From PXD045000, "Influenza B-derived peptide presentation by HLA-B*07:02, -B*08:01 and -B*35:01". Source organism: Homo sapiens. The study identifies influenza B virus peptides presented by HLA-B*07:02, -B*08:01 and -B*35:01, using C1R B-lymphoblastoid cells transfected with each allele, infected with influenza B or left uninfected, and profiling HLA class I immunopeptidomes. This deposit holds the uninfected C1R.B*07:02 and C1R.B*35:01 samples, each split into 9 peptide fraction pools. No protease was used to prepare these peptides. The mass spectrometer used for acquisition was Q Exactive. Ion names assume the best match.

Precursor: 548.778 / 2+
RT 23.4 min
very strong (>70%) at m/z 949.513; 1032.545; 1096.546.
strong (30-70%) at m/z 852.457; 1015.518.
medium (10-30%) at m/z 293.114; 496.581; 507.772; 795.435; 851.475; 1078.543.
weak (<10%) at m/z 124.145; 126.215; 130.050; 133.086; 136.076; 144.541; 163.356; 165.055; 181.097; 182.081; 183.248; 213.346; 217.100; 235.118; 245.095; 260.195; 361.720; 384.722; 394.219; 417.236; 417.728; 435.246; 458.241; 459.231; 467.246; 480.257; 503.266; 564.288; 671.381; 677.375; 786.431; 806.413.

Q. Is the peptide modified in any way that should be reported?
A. Yes. Modification list: oxidation on M1.

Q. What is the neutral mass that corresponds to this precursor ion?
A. The m/z less the proton mass (1.00728), all multiplied by 2, is 1095.541 Da.

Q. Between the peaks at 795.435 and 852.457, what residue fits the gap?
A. The residue mass of glycine (G) is 57.021, which matches the gap of 57.022.

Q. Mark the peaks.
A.
182.081	y_1 +Y
795.435	y_6
852.457	y_7 +G
949.513	y_8 +P
245.095	b_2 +M(+15.99)P
786.431	b_7
458.241	b_8(2+) +E
293.114	y_2-H2O
417.728	y_7-H2O(2+)
181.097	b_2-CH4SO
851.475	b_8-CH4SO
217.100	a_2
1096.546	p
136.076	imm(Y)

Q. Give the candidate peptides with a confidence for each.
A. M(+15.99)PGSRKLEY [very high]

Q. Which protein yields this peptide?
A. Four and a half LIM domains protein 3 (FHL3, Q13643), residues 109 to 117.

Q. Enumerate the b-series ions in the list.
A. b2, b7 and b8.

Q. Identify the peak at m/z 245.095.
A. Assignment for m/z 245.095: b_2, i.e. the first 2 residues (MP), charge 1+.